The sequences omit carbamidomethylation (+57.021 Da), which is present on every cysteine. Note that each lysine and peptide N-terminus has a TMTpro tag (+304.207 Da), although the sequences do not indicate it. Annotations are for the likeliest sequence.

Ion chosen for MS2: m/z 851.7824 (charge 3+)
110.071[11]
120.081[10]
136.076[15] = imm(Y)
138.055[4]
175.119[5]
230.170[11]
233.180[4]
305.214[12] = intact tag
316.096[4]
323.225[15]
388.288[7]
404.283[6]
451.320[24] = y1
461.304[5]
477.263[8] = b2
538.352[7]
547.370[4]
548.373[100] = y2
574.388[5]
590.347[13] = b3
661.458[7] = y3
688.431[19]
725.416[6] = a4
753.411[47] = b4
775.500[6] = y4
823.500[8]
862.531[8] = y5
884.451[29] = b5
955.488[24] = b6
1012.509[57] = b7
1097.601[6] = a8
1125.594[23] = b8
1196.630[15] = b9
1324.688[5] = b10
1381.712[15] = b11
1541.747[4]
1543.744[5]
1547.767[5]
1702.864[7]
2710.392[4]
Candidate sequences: {"GDLYMAGLAQGM(+15.99)YSNLPK": "very strong"}
Elemental formula: C101[13C]14H183N23[15N]4O33S2
Theoretical neutral mass: 2552.3264 Da
Mass error: -0.4 ppm
Bonds covered: 15 of 17
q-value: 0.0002
Neutral mass: 2552.325 Da

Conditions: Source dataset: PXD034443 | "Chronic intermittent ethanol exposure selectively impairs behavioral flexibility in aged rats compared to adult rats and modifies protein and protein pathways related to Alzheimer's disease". The sample was prepared from Rattus norvegicus. Sample details: material: hippocampus; time: young adult (8 weeks old at start); tmt mix: ethanol gavage and water gavage rats; fraction: 9. Protease used: trypsin. Tandem mass spectra were obtained on Q Exactive HF.